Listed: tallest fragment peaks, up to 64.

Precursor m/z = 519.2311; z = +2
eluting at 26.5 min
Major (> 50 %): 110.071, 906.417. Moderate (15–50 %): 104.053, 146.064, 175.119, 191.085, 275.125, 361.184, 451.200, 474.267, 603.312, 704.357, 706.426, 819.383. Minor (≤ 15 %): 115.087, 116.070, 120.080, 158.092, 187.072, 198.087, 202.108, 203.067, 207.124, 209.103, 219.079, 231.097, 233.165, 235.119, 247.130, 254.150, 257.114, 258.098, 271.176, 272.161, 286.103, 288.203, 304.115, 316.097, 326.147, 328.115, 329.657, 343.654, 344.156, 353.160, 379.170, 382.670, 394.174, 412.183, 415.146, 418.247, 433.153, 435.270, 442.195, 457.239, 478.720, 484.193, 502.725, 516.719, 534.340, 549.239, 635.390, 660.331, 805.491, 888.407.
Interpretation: MSDTELGER
Confidence in the match: secure, 99%
PTMs: none | Chemical formula: C40H68N12O18S | Calculated monoisotopic mass: 1036.4495 Da | Precursor error: -1.8 ppm | Explained intensity: 51% | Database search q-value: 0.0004 | Protein match: Lrp/AsnC family transcriptional regulator (JK351_17830, A0A8T5C575) | Location: 42-50 | Stretches of unproven order: G7-E8
Peaks accounted for:
175.119	y(1)
361.184	y(3)
474.267	y(4)
603.312	y(5)
704.357	y(6)
819.383	y(7)
906.417	y(8)
219.079	b(2)
158.092	y(1)-NH3
344.156	y(3)-NH3
457.239	y(4)-NH3
888.407	y(8)-H2O
316.097	b(3)-H2O
191.085	a(2)
187.072	internal-GE
203.067	internal-SD
231.097	internal-TE
286.103	internal-SDT-H2O
304.115	internal-SDT
433.153	internal-SDTE
104.053	imm M

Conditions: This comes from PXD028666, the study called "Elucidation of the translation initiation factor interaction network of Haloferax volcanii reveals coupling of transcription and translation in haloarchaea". Derived from Haloferax volcanii. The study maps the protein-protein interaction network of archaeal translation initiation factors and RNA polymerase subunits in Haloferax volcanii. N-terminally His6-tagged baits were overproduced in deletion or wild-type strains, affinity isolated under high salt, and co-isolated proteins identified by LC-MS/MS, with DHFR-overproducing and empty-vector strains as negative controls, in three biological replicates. Sample conditions: material: cytoplasmic extract, nickel affinity eluate; extract: His6-tag co-affinity isolation, tryptic digest. The digesting enzyme was trypsin. For these measurements the instrument was LTQ Orbitrap Velos and fragmentation was done by HCD.